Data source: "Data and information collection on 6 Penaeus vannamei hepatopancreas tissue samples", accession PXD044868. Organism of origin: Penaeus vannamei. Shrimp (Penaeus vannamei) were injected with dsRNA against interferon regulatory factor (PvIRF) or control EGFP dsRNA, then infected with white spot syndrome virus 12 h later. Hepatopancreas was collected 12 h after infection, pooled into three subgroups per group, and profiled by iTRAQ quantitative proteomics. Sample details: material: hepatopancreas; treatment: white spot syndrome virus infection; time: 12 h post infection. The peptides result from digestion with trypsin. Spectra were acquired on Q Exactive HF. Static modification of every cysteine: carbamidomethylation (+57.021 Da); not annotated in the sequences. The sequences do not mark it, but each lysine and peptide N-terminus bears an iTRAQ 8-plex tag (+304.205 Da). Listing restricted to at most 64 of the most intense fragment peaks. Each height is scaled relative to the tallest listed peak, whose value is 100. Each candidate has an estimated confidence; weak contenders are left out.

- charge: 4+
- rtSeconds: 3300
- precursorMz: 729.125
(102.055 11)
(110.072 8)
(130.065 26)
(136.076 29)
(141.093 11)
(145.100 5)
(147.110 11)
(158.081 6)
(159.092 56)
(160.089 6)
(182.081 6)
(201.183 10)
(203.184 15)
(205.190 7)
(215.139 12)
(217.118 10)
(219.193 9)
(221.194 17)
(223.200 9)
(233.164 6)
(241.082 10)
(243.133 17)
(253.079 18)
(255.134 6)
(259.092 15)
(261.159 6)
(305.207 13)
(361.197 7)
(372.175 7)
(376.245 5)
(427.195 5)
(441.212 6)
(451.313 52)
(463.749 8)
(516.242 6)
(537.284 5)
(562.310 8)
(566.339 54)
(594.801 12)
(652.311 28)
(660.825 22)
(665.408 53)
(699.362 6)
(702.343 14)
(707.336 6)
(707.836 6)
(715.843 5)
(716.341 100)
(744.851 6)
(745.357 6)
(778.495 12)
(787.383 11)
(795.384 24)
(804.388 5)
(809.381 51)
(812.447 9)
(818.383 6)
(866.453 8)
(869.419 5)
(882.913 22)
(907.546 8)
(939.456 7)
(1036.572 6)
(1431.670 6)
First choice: AADHLNFDDQWFLEEIVDK - almost certain
Share of listed intensity explained: 64%
Backbone bonds with an ion: 17 of 18
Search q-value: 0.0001
Measured neutral mass: 2912.471 Da
Residues the ladder does not order: A2-D3
What each peak is: 716.341 -> b(10)++, 159.092 -> W immonium, 566.339 -> y(2), 665.408 -> y(3), 451.313 -> y(1), 809.381 -> b(11)++, 652.311 -> b(9)++, 882.913 -> b(12)++, 243.133 -> internal-LE, 259.092 -> internal-EE, 594.801 -> b(8)++, 778.495 -> y(4), 215.139 -> internal-LE-CO, 102.055 -> E immonium, 241.082 -> internal-EE-H2O, 812.447 -> b(5), 463.749 -> b(6)++, 110.072 -> H immonium, 562.310 -> b(3), 907.546 -> y(5), 372.175 -> internal-LEE, 939.456 -> b(13)++, 699.362 -> b(4), 1431.670 -> b(10), 233.164 -> internal-FL-CO, 261.159 -> internal-FL, 707.836 -> b(10)-NH3++, 707.336 -> b(10)-H2O++, 1036.572 -> y(6), 537.284 -> b(7)++, 376.245 -> b(1)